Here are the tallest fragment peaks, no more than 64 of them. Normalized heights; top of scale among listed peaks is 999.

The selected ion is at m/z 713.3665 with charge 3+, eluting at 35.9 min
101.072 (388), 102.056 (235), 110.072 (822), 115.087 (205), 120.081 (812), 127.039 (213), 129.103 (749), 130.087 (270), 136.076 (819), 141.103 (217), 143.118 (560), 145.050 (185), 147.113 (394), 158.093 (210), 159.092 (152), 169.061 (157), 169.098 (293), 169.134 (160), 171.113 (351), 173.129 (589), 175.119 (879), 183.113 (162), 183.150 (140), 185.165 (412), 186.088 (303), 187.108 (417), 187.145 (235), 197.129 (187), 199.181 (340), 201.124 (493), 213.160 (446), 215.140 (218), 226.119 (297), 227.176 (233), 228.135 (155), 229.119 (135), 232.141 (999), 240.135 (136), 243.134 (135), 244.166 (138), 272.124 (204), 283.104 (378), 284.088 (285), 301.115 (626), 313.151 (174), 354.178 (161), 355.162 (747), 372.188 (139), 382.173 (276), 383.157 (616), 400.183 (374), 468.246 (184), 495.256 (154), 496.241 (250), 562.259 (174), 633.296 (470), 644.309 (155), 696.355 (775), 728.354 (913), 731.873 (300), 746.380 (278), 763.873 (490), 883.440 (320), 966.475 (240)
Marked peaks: y1 175.12, y2 232.14, y5 562.26, y6 633.30, y7 746.38, y8 883.44, y12++ 644.31, y14++ 728.35, y15++ 763.87, b2 186.09, b3 301.12, b4 400.18, y9-CH4SO 966.48, y14-CH4SO++ 696.36, y15-CH4SO++ 731.87, b2-NH3 169.06, b3-H2O 283.10, b3-NH3 284.09, b4-H2O 382.17, b4-NH3 383.16, b5-H2O 495.26, b5-NH3 496.24, a1 101.07, a2 158.09, a4 372.19, int. AP-CO 141.10, int. VA-CO 143.12, int. AP 169.10, int. VA 171.11, int. SI-CO 173.13, int. SI-H2O 183.11, int. VI-CO 185.17, int. SI 201.12, int. VI 213.16, int. PAG 226.12, int. APA 240.14, int. GDV 272.12, int. PAGS 313.15, Imm-H 110.07
Candidates:
1. QGDVIVAPAGSIM(ox)HLANTDGR - very strong
Modifications: oxidation on M13
Explained intensity: 67%
Backbone bonds with an ion: 12 of 20
Order not shown by the fragments: Q1-G2, I5-V6, P8-A9, G10-M13, N17-D19

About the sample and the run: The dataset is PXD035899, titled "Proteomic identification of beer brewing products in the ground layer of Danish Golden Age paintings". Sample details: material: painting ground layer (canvas). The proteins had been digested by trypsin. Fragmentation by HCD; spectra measured on Q Exactive HF.